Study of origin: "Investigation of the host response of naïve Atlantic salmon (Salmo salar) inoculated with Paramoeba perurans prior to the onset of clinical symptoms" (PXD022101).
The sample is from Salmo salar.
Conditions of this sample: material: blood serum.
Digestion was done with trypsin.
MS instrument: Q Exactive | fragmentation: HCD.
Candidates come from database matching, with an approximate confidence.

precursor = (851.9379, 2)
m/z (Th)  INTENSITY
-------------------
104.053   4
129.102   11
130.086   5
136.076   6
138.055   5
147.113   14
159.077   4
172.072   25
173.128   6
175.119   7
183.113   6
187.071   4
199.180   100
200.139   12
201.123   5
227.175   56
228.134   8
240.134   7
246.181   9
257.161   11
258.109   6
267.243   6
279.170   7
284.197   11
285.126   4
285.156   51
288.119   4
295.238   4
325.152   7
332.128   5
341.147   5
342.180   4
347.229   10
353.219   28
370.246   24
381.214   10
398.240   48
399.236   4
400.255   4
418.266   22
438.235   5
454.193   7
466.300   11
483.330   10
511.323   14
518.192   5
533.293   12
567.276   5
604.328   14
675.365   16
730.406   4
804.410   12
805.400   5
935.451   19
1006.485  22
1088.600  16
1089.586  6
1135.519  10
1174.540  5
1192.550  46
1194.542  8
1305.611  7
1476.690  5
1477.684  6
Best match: IIGNIGEAMEAADATVK
Confidence in the match: 99%
Alternatives: none
Elemental formula: C72H123N19O26S
Calculated mass: 1701.8607 Da
Explained intensity: 78%
Bonds covered: 15 of 16
Species: Salmo salar
Assigned peaks: 147.113 y1 | 246.181 y2 | 347.229 y3 | 418.266 y4 | 533.293 y5 | 604.328 y6 | 675.365 y7 | 804.410 y8 | 935.451 y9 | 1006.485 y10 | 1135.519 y11 | 1192.550 y12 | 1476.690 y15 | 227.175 b2 | 284.197 b3 | 398.240 b4 | 511.323 b5 | 129.102 y1-H2O | 130.086 y1-NH3 | 400.255 y4-H2O | 1174.540 y12-H2O | 381.214 b4-NH3 | 199.180 a2 | 370.246 a4 | 483.330 a5 | 159.077 int. GE-CO | 172.072 int. GN | 173.128 int. TV-CO | 183.113 int. TV-H2O | 187.071 int. GE | 200.139 int. NI-CO | 201.123 int. TV | 228.134 int. NI | 258.109 int. GEA | 285.156 int. IGN | 288.119 int. DAT | 332.128 int. EAM | 104.053 immonium M | 1477.684 y15+i